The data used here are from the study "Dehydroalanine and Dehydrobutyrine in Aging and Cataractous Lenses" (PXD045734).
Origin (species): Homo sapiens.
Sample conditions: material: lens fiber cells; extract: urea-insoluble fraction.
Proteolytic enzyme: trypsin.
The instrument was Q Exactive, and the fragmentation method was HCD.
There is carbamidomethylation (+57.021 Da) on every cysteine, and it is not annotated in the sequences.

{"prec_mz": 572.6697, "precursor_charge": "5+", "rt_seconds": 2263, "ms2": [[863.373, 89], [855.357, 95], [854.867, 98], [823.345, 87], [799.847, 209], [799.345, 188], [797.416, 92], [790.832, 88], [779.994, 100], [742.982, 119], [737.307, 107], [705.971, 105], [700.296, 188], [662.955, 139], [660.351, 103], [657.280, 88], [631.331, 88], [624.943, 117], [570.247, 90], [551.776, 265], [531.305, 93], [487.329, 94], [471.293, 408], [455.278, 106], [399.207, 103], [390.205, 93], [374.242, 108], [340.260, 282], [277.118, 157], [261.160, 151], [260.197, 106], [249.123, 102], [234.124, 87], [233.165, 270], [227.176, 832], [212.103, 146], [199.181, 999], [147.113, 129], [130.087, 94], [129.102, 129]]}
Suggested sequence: IIIFEQENFQGHSHELNGPCPNLK, carrying a calcium ion in place of two protons (+37.947 Da) at an undetermined site
Confidence: probable, 90%
Source protein: Beta-crystallin B2 (CRYBB2, P43320) | Organism: Homo sapiens | Measured neutral mass: 2858.312 Da
Identified fragments: y1 (147.113) | y2 (260.197) | y3 (374.242) | y4 (471.293) | y14^2 (799.345) | y15^2 (863.373) | y16^3 (624.943) | y17^3 (662.955) | y18^3 (705.971) | b2 (227.176) | b3 (340.260) | b4 (487.329) | y1-H2O (129.102) | y1-NH3 (130.087) | y14-NH3^2 (790.832) | y15-NH3^2 (854.867) | a2 (199.181) | internal-PN (212.103) | internal-IF-CO (233.165) | internal-FE-CO (249.123) | internal-IF (261.160) | internal-FE (277.118) | internal-IFE (390.205) | y14^2+i (799.847)